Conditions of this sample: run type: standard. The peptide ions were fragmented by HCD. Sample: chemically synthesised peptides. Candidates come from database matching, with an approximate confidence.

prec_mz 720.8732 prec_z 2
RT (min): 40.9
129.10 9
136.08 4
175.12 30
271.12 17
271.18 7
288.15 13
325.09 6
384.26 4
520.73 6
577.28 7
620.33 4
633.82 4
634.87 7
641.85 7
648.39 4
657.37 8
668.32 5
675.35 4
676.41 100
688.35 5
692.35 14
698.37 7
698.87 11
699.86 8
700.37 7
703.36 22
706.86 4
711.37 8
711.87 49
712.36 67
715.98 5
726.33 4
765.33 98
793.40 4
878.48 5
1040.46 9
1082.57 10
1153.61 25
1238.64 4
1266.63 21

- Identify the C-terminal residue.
  Arginine (R).

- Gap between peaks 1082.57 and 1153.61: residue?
  The residue mass of alanine (A) is 71.04, which matches the gap of 71.04.

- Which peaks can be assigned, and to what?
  [(175.12, "y1 +R"), (676.41, "y5"), (878.48, "y7 +SD"), (1082.57, "y9 +GF"), (1153.61, "y10 +A"), (288.15, "b2 +MR"), (765.33, "b7"), (1040.46, "b9 +FQ"), (520.73, "b9^2"), (577.28, "b10^2 +L"), (1266.63, "b11 +I"), (633.82, "b11^2"), (271.18, "y2-17"), (384.26, "y3-17"), (271.12, "b2-17"), (1238.64, "a11"), (711.87, "parent-18^2"), (712.36, "parent-17^2")]

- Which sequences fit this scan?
  MRAGFSDFQLIR
Conf.: very strong, 99%
Lower-ranked matches: none in contention